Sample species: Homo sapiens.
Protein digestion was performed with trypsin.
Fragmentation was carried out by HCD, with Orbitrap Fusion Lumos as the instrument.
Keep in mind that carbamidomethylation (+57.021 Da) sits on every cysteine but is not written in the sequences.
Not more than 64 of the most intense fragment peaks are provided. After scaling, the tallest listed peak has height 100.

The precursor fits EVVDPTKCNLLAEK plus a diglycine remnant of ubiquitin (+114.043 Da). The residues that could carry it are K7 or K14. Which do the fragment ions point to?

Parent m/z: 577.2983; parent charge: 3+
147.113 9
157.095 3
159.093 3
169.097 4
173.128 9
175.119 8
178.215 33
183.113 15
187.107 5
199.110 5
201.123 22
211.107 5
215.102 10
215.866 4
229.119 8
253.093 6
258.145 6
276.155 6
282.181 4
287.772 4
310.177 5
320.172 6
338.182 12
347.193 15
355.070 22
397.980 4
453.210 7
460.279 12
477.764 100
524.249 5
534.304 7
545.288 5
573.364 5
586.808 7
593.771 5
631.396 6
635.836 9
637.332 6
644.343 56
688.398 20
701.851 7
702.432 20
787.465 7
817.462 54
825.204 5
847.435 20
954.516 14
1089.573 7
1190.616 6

The modified residue is K7: EVVDPTK[+114.0429]CNLLAEK. A fit to y3 at 347.193, y4 at 460.279 and y7 at 847.435 is obtained with K7 and not with K14.

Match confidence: confident, 99%
Marked peaks:
y1: 147.113
a2: 201.123
b2-H2O: 211.107
b2: 229.119
y2-H2O: 258.145
y2: 276.155
b3-H2O: 310.177
y3: 347.193
y4: 460.279
y8(2+): 545.288
y5: 573.364
y9-H2O(2+): 586.808
y10-NH3(2+): 635.836
y10(2+): 644.343
y11(2+): 701.851
y7: 847.435
y8: 1089.573
y9: 1190.616